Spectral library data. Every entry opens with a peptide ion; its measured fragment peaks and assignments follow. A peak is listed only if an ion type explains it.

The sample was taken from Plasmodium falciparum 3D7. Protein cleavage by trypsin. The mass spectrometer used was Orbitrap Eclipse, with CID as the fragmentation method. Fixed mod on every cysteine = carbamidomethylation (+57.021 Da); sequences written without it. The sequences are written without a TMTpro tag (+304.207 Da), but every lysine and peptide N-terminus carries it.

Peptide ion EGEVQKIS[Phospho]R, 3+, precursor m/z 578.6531
[244.1400,4] [y(2)-H3PO4]
[305.2147,3] [tag ion]
[357.2243,6] [y(3)-H3PO4]
[395.2673,4] [y(4)-H3PO4 2+]
[434.2578,23] [b(1)]
[491.2791,4] [b(2)]
[508.8310,100] [y(6)-H3PO4 2+]
[557.8201,6] [y(6) 2+]
[592.3267,5] [a(3)]
[601.8635,40] [y(8)-H3PO4 2+]
[620.3225,73] [b(3)]
[640.3802,39] [b(6) 2+]
[696.9224,16] [b(7) 2+]
[719.3912,13] [b(4)]
[731.4290,30] [b(8)-H3PO4 2+]
[847.4500,7] [b(5)]
[917.5866,3] [y(5)-H3PO4]
Estimated probability: 99%